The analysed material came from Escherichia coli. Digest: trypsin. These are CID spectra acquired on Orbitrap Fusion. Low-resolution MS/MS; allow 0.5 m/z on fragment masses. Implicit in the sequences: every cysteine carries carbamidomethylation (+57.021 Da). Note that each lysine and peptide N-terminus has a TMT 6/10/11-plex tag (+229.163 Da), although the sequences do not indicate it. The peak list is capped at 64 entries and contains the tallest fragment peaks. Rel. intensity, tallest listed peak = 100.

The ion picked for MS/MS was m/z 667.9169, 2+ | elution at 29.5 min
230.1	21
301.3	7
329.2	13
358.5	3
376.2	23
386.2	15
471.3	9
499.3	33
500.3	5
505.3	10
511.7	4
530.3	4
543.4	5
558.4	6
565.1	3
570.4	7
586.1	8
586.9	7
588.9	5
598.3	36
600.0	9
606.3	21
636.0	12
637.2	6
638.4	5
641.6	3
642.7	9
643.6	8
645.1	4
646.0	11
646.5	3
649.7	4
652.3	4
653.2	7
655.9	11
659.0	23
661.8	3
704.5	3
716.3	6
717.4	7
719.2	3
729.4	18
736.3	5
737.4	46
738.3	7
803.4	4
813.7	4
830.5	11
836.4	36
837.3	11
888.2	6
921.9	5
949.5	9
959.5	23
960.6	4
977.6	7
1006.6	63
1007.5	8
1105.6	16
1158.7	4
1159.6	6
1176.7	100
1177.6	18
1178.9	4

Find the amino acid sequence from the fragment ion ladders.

A precursor at m/z 667.9169 with charge 2+ means a neutral mass of 1333.819 Da.

y series, reading in from the C-terminus, initial value water plus a proton (19.018):
y1 376.2: +357.2 = K(+229.16)
y2 505.3: +129.1 = E
y3 606.3: +101.0 = T
y4 737.4: +131.1 = M
y5 836.4: +99.0 = V
y6 949.5: +113.1 = L/I
y7 1006.6: +57.1 = G
From the last y ion to the intact peptide (MH+): 328.2 = V with the terminal +229.16

Start at 1.007 (a proton) and follow the b series from the N-terminus:
b1 329.2: +328.2 = V with the terminal +229.16
b2 386.2: +57.0 = G
b3 499.3: +113.1 = L/I
b4 598.3: +99.0 = V
b5 729.4: +131.1 = M
b6 830.5: +101.1 = T
b7 959.5: +129.0 = E
Gap between the last b ion and the whole peptide (MH+, less water): 357.3 = K(+229.16)

The peptide in the match is VGLVMTEK, at 1333.805 Da by calculation. The masses do not tell L from I, so that choice is not read from the ladders.

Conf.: 0.99
Peaks accounted for: y7 = 1006.6, y4 = 737.4, y5 = 836.4, b4 = 598.3, b3 = 499.3, y1 = 376.2, p-H2O²⁺ = 659.0, b7 = 959.5, y3 = 606.3, b5 = 729.4, b2 = 386.2, b1 = 329.2, b6 = 830.5, y5+i = 837.3, y2 = 505.3, y6 = 949.5, a3 = 471.3, y7+i = 1007.5, y4+i = 738.3, a4 = 570.4, a1 = 301.3, b3+i = 500.3, b7+i = 960.6